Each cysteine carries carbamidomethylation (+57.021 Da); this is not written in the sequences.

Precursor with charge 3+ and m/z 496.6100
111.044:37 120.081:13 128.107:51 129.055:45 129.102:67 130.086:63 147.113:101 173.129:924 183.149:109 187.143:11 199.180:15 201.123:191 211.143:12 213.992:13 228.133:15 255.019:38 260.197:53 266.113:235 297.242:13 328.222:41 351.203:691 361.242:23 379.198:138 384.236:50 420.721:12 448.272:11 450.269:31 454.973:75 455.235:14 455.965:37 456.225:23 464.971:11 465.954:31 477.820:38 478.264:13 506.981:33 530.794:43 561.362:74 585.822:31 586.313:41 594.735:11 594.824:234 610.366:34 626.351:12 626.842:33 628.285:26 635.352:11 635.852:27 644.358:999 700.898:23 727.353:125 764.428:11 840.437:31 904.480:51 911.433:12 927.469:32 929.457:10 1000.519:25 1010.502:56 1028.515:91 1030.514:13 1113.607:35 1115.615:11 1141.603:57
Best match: SIVQRPMDLSTIK (0.90)
Mods: none | Chemical formula: C64H114N18O20S | Calculated monoisotopic mass: 1486.8177 Da | Explained intensity: 57% | From protein: Bromodomain-containing protein 8 (BRD8, Q9H0E9) | Protein positions: 746-758 | Taxon: Homo sapiens | Neutral mass: 1486.808 Da | Residues the ladder does not order: P6-D8
Labelled peaks:
129.102	y1-18
130.086	y1-17
147.113	y1
173.129	a2
201.123	b2
228.133	VQ internal
260.197	y2
361.242	y3
384.236	VQR internal
448.272	y4
455.235	b8-18^2+
530.794	y9^2+
561.362	y5
585.822	y10-18^2+
586.313	y10-17^2+
594.824	y10^2+
635.352	y11-18^2+
635.852	y11-17^2+
644.358	y11^2+
700.898	y12^2+
904.480	y8
927.469	b8

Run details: Species sampled: Homo sapiens. Method used for fragmentation: HCD.